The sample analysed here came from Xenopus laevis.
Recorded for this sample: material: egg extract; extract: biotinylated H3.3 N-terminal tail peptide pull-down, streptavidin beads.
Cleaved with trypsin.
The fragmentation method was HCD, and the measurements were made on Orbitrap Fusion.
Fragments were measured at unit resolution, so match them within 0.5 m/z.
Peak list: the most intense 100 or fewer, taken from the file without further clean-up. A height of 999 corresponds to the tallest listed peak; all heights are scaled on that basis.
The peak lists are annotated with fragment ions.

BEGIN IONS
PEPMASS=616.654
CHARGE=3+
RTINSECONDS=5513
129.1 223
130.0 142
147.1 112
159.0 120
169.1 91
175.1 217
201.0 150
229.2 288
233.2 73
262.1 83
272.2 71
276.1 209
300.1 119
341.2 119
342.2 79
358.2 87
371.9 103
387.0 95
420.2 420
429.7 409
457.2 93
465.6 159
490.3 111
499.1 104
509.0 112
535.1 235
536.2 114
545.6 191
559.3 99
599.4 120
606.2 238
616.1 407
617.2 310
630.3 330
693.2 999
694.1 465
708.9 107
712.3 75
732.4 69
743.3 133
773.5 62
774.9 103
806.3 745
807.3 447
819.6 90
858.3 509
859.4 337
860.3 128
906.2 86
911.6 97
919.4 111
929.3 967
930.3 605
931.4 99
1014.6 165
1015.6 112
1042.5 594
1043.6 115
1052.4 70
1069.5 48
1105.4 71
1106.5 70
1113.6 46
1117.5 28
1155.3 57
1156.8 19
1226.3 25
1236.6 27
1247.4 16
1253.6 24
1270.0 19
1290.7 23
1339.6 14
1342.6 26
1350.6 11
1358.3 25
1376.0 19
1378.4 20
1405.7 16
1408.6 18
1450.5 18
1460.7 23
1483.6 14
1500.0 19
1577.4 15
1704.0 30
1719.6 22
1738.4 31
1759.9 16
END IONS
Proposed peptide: not identified